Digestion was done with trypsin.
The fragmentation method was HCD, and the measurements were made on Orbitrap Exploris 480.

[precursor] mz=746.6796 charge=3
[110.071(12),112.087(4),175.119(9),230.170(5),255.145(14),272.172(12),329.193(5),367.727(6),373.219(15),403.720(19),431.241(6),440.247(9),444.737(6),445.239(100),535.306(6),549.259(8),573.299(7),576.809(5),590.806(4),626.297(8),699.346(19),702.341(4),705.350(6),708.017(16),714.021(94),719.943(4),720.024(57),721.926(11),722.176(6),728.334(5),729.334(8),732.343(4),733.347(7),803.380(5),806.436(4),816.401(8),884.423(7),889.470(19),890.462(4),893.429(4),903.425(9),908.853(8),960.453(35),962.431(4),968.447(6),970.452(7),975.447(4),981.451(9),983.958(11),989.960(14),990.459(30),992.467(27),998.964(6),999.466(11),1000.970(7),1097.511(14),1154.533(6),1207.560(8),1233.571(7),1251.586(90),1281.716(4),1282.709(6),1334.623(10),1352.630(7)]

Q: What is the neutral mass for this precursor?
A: The m/z less the proton mass (1.00728), all multiplied by 3, is 2237.017 Da.

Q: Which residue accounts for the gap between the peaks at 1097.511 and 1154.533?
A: The spacing comes out at 57.022. That corresponds to glycine (G), residue mass 57.021.

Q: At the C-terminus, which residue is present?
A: The residue is arginine (R).

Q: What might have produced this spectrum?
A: [TMTpro]-TERDT[Phospho]PGHGSGWAETPR [almost certain, 99%]

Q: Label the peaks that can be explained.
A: 175.119 [y1 +R], 272.172 [y2 +P], 373.219 [y3 +T], 573.299 [y5 +AE], 816.401 [y7 +GW], 903.425 [y8 +S], 960.453 [y9 +G], 1097.511 [y10 +H], 549.259 [y10^2], 1154.533 [y11 +G], 1251.586 [y12 +P], 626.297 [y12^2], 535.306 [b2 +[TMTpro]-TE], 806.436 [b4 +RD], 403.720 [b4^2], 255.145 [y2-NH3], 1233.571 [y12-H2O], 1334.623 [y13-H3PO4], 803.380 [y15-H3PO4^2], 889.470 [b5-H3PO4], 445.239 [b5-H3PO4^2], 590.806 [b8-H3PO4^2], 884.423 [b14-H3PO4^2], 714.021 [prec-H3PO4^3], 110.071 [imm(H)], 112.087 [imm(R-NH3)]

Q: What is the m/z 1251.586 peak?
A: mz=1251.586; ion=y12; description=the last 12 residues (PGHGSGWAETPR), charge 1+

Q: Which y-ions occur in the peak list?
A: y1, y2, y3, y5, y7, y8, y9, y10, y11 and y12.